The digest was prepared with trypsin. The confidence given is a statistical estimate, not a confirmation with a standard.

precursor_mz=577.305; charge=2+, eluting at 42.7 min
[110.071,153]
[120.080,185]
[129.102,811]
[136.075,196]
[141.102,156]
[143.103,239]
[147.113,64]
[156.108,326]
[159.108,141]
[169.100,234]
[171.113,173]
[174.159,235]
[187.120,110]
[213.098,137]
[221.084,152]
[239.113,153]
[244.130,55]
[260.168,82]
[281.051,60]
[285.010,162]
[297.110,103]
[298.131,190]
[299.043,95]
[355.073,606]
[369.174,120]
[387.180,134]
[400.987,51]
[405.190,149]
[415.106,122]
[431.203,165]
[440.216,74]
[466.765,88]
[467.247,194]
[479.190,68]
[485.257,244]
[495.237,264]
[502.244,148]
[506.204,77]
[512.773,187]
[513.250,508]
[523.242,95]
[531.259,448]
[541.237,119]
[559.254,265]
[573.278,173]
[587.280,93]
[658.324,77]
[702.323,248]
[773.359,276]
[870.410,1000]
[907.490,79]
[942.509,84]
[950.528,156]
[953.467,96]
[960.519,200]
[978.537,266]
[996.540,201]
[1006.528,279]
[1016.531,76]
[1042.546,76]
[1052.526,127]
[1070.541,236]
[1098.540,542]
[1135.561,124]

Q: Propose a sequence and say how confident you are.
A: GLIPAEAAFAGH (confidence 99%)

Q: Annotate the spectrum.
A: 110.071 = imm(H), 120.080 = imm(F), 171.113 = b_2, 213.098 = y_2, 369.174 = int PAEA, 387.180 = y_8(2+), 431.203 = y_4, 440.216 = int PAEAA, 502.244 = y_5, 573.278 = y_6, 587.280 = int PAEAAF, 702.323 = y_7, 773.359 = y_8, 870.410 = y_9

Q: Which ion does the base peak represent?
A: That's y_9 at m/z 870.410, in other words the last 9 residues (PAEAAFAGH), charge 1+.

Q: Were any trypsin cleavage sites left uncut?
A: None present.

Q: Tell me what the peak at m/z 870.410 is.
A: Peak m/z 870.410 -> y_9: the last 9 residues (PAEAAFAGH), charge 1+.